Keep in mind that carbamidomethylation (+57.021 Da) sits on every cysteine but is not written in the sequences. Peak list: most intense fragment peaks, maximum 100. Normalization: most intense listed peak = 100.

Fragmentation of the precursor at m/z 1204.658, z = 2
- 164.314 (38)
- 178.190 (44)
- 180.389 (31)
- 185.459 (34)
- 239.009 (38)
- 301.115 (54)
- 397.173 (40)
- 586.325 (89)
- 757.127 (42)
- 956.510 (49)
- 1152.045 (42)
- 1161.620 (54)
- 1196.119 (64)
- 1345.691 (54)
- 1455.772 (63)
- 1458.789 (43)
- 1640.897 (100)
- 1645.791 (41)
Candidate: NGEILQISVGKVDVIQEPGLSGR
How sure: 0.60
Precursor neutral mass: 2407.301 Da
Assigned peaks: {"586.325": "y6", "956.510": "y9", "1640.897": "y16", "301.115": "b3", "397.173": "b4-17"}

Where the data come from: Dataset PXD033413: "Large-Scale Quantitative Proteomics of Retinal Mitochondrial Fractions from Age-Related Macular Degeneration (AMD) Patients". This sample is of Homo sapiens origin. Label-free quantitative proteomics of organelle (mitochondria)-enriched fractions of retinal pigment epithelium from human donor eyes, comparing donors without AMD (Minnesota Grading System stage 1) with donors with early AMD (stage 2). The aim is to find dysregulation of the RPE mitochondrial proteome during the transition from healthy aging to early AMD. Sample conditions: material: retinal pigment epithelium, organelle-enriched fraction; clinical group: early AMD (Minnesota Grading System stage 2). The proteins underwent trypsin digestion. Acquisition was done on Orbitrap Fusion Lumos.